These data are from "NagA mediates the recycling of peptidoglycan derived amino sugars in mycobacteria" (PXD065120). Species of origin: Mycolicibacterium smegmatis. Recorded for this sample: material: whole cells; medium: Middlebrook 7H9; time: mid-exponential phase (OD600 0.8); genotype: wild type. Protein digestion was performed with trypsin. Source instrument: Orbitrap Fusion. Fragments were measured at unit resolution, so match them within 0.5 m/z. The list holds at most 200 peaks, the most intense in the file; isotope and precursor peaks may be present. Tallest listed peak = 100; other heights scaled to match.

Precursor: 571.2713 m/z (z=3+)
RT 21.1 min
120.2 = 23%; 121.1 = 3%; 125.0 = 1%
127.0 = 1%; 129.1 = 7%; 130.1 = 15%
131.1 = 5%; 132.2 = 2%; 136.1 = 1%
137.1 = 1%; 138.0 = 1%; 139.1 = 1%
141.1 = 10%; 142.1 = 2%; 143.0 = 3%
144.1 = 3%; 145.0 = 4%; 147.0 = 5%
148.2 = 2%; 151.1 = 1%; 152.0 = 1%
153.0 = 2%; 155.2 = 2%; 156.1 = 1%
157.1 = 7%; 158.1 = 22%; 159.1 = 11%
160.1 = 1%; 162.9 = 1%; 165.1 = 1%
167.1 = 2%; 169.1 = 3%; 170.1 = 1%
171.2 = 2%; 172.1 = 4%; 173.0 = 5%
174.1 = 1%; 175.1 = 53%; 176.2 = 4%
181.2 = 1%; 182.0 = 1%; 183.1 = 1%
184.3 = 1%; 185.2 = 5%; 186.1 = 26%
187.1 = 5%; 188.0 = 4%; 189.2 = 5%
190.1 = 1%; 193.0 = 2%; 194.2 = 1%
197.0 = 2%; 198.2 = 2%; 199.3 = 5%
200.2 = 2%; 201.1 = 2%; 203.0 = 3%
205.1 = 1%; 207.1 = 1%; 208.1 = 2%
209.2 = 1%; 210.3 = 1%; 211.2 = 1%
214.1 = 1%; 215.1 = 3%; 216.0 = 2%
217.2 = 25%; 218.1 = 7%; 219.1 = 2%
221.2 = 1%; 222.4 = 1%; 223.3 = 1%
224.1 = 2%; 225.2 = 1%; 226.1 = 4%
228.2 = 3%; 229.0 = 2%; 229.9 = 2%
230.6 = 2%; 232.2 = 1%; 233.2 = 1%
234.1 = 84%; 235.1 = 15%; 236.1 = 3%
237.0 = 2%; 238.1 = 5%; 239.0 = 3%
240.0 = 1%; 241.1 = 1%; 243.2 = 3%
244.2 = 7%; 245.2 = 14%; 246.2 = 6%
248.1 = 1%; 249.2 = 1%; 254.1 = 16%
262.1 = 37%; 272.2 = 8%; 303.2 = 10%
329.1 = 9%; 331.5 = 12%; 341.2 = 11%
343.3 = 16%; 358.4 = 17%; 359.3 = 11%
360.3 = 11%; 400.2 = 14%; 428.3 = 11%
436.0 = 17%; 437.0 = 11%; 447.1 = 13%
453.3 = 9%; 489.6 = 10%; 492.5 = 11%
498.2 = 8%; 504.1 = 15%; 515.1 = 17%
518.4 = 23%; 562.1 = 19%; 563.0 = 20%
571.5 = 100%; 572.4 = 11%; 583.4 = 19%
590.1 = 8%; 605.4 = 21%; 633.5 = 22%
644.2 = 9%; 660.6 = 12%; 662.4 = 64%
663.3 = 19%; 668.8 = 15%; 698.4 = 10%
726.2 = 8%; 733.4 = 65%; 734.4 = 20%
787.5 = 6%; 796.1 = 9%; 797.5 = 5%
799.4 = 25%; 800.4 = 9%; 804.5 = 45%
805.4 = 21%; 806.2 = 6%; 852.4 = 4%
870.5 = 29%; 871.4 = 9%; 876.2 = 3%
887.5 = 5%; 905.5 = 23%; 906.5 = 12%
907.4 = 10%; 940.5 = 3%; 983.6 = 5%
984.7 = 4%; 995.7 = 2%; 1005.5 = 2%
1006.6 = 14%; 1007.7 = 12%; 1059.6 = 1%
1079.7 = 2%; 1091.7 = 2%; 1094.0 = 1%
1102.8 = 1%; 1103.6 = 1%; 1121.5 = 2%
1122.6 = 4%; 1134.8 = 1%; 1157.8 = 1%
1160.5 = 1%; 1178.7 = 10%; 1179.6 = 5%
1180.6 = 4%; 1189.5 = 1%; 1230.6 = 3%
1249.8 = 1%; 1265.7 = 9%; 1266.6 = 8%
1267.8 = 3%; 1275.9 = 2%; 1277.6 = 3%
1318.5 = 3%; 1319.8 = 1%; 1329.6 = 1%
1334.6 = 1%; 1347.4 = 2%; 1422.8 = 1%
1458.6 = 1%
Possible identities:
1. NFNASGDTTAAGSGTGKR | 0.99
Mass error: -0.0 ppm
Backbone bonds with an ion: 15 of 17
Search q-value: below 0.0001
Identified fragments: 120.2 = F immonium; 157.1 = y1-H2O; 158.1 = y1-NH3; 175.1 = y1; 234.1 = a2; 244.2 = b2-H2O; 245.2 = b2-NH3; 262.1 = b2; 303.2 = y2; 343.3 = y3-NH3; 360.3 = y3; 447.1 = b4; 453.3 = y10^2; 504.1 = y11^2; 518.4 = y5; 590.1 = y13^2; 605.4 = y6; 633.5 = y14^2; 662.4 = y7; 663.3 = y7+i; 668.8 = y15^2; 726.2 = y16^2; 733.4 = y8; 734.4 = y8+i; 787.5 = y9-NH3; 799.4 = y17^2; 804.5 = y9; 805.4 = y9+i; 887.5 = y10-H2O; 905.5 = y10; 906.5 = y10+i; 1006.6 = y11; 1178.7 = y13; 1179.6 = y13+i; 1265.7 = y14; 1266.6 = y14+i